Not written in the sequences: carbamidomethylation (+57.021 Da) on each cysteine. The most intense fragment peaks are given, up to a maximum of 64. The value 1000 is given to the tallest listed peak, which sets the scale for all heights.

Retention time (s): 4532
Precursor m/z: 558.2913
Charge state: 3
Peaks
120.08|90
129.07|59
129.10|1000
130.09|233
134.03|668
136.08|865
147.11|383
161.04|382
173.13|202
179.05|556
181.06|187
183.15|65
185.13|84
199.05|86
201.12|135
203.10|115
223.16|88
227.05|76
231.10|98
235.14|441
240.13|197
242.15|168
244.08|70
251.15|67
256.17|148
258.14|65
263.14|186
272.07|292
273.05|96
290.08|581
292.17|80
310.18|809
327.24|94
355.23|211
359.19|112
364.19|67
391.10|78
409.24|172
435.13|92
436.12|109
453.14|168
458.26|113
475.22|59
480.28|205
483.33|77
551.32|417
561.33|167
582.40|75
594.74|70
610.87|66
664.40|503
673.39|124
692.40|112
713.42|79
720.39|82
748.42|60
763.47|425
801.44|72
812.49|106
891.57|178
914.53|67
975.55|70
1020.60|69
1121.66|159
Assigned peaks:
147.11 → y1 +K
310.18 → y2 +Y
409.24 → y3 +V
480.28 → y4 +A
551.32 → y5 +A
664.40 → y6 +L
763.47 → y7 +V
891.57 → y8 +K
1020.60 → y9 +E
1121.66 → y10 +T
561.33 → y10^2
610.87 → y11^2 +V
692.40 → y12^2 +Y
290.08 → b2 +CQ(deam)
453.14 → b3 +Y
129.10 → y1-18
130.09 → y1-17
292.17 → y2-18
272.07 → b2-18
273.05 → b2-17
435.13 → b3-18
436.12 → b3-17
173.13 → int VT-28
185.13 → int LA
201.12 → int VT
203.10 → int TE-28
231.10 → int TE
235.14 → int YV-28
240.13 → int EK-18
242.15 → int AAV
256.17 → int LAA
258.14 → int EK
263.14 → int YV
355.23 → int VLAA
359.19 → int TEK
364.19 → int YVT
458.26 → int VTEK
136.08 → immonium Y
Best candidate: CQ(deam)YVTEKVLAAVYK
How sure: 99%
Chemical formula: C76H121N17O23S | Calculated mass: 1671.8542 Da | Explained intensity: 73%

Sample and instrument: The material is from Homo sapiens. Conditions of this sample: clinical group: histologically normal; time: fetal; material: heart; extract: basic reversed-phase peptide fractionation; method: basic reversed-phase fractionation, LTQ Orbitrap Elite; fraction: 22. Digest: trypsin. The fragmentation method was HCD.